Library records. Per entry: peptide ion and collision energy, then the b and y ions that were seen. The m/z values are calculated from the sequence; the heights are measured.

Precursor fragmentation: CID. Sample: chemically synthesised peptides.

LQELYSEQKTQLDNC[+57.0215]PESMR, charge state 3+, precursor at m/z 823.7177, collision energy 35
242.15	6	b2
306.16	3	y2
371.19	22	b3
390.16	4	y6++
393.19	13	y3
447.18	6	y7++
484.28	14	b4
504.70	6	y8++
522.23	9	y4
560.29	1	b9++
561.24	7	y9++
610.81	1	b10++
619.29	58	y5
625.27	8	y10++
647.34	18	b5
674.84	20	b11++
675.79	9	y11++
731.38	19	b12++
734.37	4	b6
779.32	25	y6
803.87	20	y13++
845.92	6	b14++
863.41	7	b7
868.39	17	y14++
893.36	15	y7
911.91	61	y15++
925.93	38	b15++
974.46	2	b16++
991.47	6	b8
1008.39	24	y8
1038.98	3	b17++
1049.98	34	y17++
1114.50	100	y18++
1119.57	11	b9
1121.47	20	y9
1148.02	12	b19++
1178.53	1	y19++
1220.62	3	b10
1249.53	3	y10
1348.67	9	b11
1350.58	2	y11
1478.67	1	y12

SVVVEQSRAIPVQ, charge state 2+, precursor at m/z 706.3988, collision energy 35
246.14	1	y2
286.18	1	b3
343.20	50	y3
385.24	1	b4
443.24	1	b8++
449.76	1	y8++
456.28	2	y4
478.76	1	b9++
514.28	1	y9++
514.29	1	b5
527.32	1	y5
535.30	1	b10++
563.81	1	y10++
583.83	1	b11++
613.35	1	y11++
633.36	1	b12++
642.35	1	b6
662.88	1	y12++
683.42	1	y6
729.38	1	b7
770.45	1	y7
885.48	1	b8
898.51	1	y8
956.52	3	b9
1027.55	1	y9
1069.60	100	b10
1126.62	1	y10
1166.65	1	b11
1225.69	1	y11
1265.72	2	b12

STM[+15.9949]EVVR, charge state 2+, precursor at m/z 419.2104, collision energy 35
175.12	27	y1
189.09	25	b2
274.19	22	y2
325.17	90	y5++
336.12	6	b3
373.26	18	y3
375.69	32	y6++
465.16	8	b4
502.30	50	y4
564.23	12	b5
649.33	100	y5
663.30	12	b6
750.38	1	y6

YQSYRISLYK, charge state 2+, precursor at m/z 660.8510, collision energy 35
292.13	22	b2
310.18	28	y2
312.19	2	y5++
379.16	4	b3
390.24	1	y6++
406.21	1	b6++
423.26	8	y3
449.72	3	b7++
471.77	1	y7++
506.27	5	b8++
510.29	12	y4
515.29	10	y8++
542.22	1	b4
579.32	21	y9++
587.80	3	b9++
623.38	9	y5
698.33	13	b5
779.48	7	y6
811.41	13	b6
898.44	18	b7
942.54	13	y7
1011.53	100	b8
1029.57	79	y8
1157.63	5	y9
1174.59	77	b9

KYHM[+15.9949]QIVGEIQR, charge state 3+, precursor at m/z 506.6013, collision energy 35
152.09	1	y2++
175.12	6	y1
215.12	1	b3++
273.16	2	y4++
288.63	1	b4++
292.17	2	b2
301.67	3	y5++
303.18	3	y2
351.20	7	y6++
352.66	7	b5++
409.20	50	b6++
416.26	12	y3
429.22	8	b3
458.74	100	b7++
487.25	28	b8++
545.29	17	y9++
545.30	17	y4
551.77	5	b9++
576.26	7	b4
602.33	92	y5
608.31	6	b10++
613.82	6	y10++
672.34	6	b11++
695.35	13	y11++
701.39	50	y6
704.32	4	b5
814.48	4	y7
817.40	6	b6
916.47	2	b7
942.54	1	y8
973.49	1	b8
1089.57	1	y9
1102.54	1	b9
1226.63	1	y10

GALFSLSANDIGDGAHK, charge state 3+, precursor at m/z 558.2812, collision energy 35
206.62	1	y4++
242.15	11	b3
264.13	1	y5++
284.17	1	y2
292.64	1	y6++
349.19	1	y7++
355.21	1	y3
389.22	10	b4
406.70	1	y8++
412.23	1	y4
463.72	4	y9++
476.25	6	b5
499.24	9	y10++
527.26	1	y5
542.75	33	y11++
584.28	3	y6
589.33	6	b6
599.30	28	y12++
642.81	100	y13++
676.37	2	b7
697.36	1	y7
747.40	1	b8
812.39	1	y8
926.43	1	y9
976.47	1	b10
997.47	1	y10
1084.50	1	y11
1089.56	1	b11
1146.58	1	b12

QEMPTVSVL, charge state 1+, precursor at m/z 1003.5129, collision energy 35
318.20	1	y3
389.15	13	b3
417.27	1	y4
486.20	1	b4
518.32	2	y5
587.25	4	b5
615.37	84	y6
686.32	81	b6
746.41	36	y7
773.35	24	b7
872.42	100	b8
875.45	1	y8

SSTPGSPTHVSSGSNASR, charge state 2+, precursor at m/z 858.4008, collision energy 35
333.19	1	y3
430.19	1	b5
447.23	4	y4
591.28	5	y6
600.29	14	y12++
614.28	1	b7
635.29	3	b14++
643.81	9	y13++
672.32	1	y14++
678.32	4	y7
692.31	2	b15++
715.33	2	b8
720.84	100	y15++
727.83	12	b16++
765.35	55	y8
771.34	19	b17++
771.37	19	y16++
864.42	5	y9
951.45	25	b10
1001.48	8	y10
1038.49	7	b11
1102.52	1	y11
1182.54	1	b13
1199.58	38	y12
1286.61	4	y13
1343.63	6	y14
1383.61	2	b15
1440.68	8	y15
1454.65	4	b16
1541.68	1	b17
1541.73	1	y16

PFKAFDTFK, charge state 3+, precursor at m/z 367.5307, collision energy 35
147.11	8	y1
187.12	1	b3++
198.12	1	y3++
222.63	2	b4++
245.13	6	b2
255.63	1	y4++
294.18	5	y2
296.17	13	b5++
329.17	5	y5++
353.68	29	b6++
373.22	2	b3
395.23	37	y3
404.21	8	b7++
428.73	13	y7++
444.26	4	b4
477.74	13	b8++
502.27	100	y8++
510.26	20	y4
591.33	2	b5
657.32	5	y5
706.36	4	b6
728.36	23	y6
807.40	5	b7
856.46	1	y7

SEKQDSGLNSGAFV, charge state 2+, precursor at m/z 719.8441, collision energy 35
217.08	2	b2
265.15	36	y2
336.19	2	y3
345.18	5	b3
393.21	4	y4
423.20	1	b8++
473.24	11	b4
480.23	14	b9++
480.25	14	y5
523.74	2	b10++
552.25	3	b11++
587.77	15	b12++
588.26	39	b5
594.29	32	y6
611.81	13	y12++
661.30	100	b13++
675.29	22	b6
676.33	8	y13++
707.37	7	y7
732.32	4	b7
764.39	15	y8
845.40	43	b8
851.43	21	y9
959.44	29	b9
966.45	9	y10
1046.47	14	b10
1094.51	11	y11
1103.50	8	b11
1174.53	74	b12
1222.61	7	y12
1321.60	1	b13

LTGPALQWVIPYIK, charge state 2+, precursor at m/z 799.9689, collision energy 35
260.20	2	y2
272.16	1	b3
369.21	1	b4
423.26	2	y3
440.25	2	b5
459.78	1	y7++
520.31	100	y4
523.81	1	y8++
553.33	7	b6
580.35	1	y9++
633.40	24	y5
664.39	23	y11++
681.39	6	b7
692.90	41	y12++
732.47	15	y6
743.43	6	y13++
867.47	5	b8
918.54	36	y7
966.54	17	b9
1046.60	41	y8
1079.62	57	b10
1159.69	11	y9
1176.68	1	b11
1230.72	2	y10
1327.78	2	y11
1339.74	3	b12
1384.80	6	y12
1452.82	6	b13
1485.85	1	y13

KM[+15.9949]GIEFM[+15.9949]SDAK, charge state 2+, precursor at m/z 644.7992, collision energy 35
218.15	29	y2
276.14	6	b2
284.13	1	y5++
288.15	1	b5++
333.16	2	b3
333.18	2	y3
420.21	5	y4
422.18	1	y7++
435.20	1	b7++
446.24	7	b4
507.23	1	y9++
536.23	4	b9++
567.24	6	y5
571.75	5	b10++
575.29	7	b5
580.75	100	y10++
714.31	19	y6
722.35	3	b6
843.36	21	y7
869.39	2	b7
956.42	4	b8
956.44	4	y8
1013.46	30	y9
1071.45	60	b9
1142.49	13	b10
1160.50	44	y10

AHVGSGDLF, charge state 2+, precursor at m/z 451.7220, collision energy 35
166.09	42	y1
183.10	1	b4++
209.10	2	b2
255.13	1	b6++
279.17	7	y2
308.17	2	b3
312.64	1	b7++
365.19	1	b4
369.18	18	b8++
394.20	1	y3
416.20	1	y8++
452.23	1	b5
509.25	1	b6
538.25	1	y5
595.27	1	y6
624.27	14	b7
694.34	2	y7
737.36	100	b8
831.40	1	y8